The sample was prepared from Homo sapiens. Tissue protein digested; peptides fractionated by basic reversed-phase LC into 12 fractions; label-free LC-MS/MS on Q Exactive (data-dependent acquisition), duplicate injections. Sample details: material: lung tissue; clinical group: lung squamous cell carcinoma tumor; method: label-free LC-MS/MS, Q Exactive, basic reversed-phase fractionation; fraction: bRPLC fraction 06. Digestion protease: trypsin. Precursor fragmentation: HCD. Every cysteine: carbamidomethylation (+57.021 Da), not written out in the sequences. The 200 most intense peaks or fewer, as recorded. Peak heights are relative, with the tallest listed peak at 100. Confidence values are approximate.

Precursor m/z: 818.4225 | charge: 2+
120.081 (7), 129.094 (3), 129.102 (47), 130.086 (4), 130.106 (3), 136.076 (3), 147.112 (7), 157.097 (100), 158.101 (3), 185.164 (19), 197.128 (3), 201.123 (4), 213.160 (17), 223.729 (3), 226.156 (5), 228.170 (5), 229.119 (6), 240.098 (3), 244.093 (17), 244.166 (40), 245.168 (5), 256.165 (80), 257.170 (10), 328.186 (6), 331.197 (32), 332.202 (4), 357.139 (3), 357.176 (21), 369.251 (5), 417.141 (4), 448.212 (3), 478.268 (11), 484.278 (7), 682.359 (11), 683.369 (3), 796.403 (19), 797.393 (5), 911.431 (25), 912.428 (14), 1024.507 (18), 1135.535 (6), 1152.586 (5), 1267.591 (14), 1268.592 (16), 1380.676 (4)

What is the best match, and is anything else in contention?
1. [+43.0058]-LVIDQIDNGFFSPK (99%)

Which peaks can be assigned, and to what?
y1: 147.11
y2: 244.17
y3: 331.20
y4: 478.27
y6: 682.36
y7: 796.40
y8: 911.43
y9: 1024.51
y10: 1152.59
y11: 1267.59
y12: 1380.68
b1: 157.10
b2: 256.17
b3: 369.25
b4: 484.28
y1-17: 130.09
y2-18: 226.16
y10-17: 1135.54
a1: 129.10
a2: 228.17
int. VI-28: 185.16
int. ID-28: 201.12
int. VI: 213.16
int. ID: 229.12
int. DQ: 244.09
int. VID: 328.19
int. IDQ: 357.18
imm. F: 120.08
a1 iso1: 130.11
b1 iso1: 158.10
y2 iso1: 245.17
b2 iso1: 257.17
y3 iso1: 332.20
y8 iso1: 912.43
y11 iso1: 1268.59

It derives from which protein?
Glycogen phosphorylase, liver form (PYGL, P06737), residues 741 to 754.

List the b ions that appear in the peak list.
b1, b2, b3 and b4.